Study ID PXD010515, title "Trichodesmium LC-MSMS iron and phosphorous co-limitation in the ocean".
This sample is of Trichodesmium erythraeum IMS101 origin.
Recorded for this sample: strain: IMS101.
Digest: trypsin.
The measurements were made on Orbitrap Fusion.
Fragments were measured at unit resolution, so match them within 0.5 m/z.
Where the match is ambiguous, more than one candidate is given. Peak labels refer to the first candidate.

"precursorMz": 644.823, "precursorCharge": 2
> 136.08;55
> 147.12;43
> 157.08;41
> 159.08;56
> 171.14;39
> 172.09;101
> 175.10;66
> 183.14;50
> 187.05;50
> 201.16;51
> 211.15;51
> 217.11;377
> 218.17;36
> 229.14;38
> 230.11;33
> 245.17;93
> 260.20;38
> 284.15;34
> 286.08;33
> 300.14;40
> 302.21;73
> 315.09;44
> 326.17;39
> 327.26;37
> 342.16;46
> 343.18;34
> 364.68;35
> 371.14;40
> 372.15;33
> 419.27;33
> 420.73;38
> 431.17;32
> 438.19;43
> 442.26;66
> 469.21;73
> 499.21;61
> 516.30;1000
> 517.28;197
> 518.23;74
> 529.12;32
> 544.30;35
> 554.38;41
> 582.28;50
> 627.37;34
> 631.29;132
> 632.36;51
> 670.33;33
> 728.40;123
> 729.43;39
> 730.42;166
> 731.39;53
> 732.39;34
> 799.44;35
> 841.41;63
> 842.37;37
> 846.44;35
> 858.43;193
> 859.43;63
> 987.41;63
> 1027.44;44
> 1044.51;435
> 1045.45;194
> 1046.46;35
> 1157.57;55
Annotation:
175.10 y1+ +R
419.27 y3+ +LM
516.30 y4+ +P
631.29 y5+ +D
730.42 y6+ +V
858.43 y7+ +Q
987.41 y8+ +E
1044.51 y9+ +G
1157.57 y10+ +L
245.17 b2+ +ML
302.21 b3+ +G
431.17 b4+ +E
157.08 y1-H2O+
499.21 y4-NH3+
841.41 y7-NH3+
1027.44 y9-NH3+
284.15 b3-H2O+
217.11 a2+
517.28 y4+ isotope
632.36 y5+ isotope
731.39 y6+ isotope
859.43 y7+ isotope
1045.45 y9+ isotope
Hits:
1. MLGEQVDPLMR, probability 0.99
PTMs: none; Chemical formula: C54H93N15O17S2; Bond coverage: 9 of 10; Measured neutral mass: 1287.631 Da; Residues the ladder does not order: L9-M10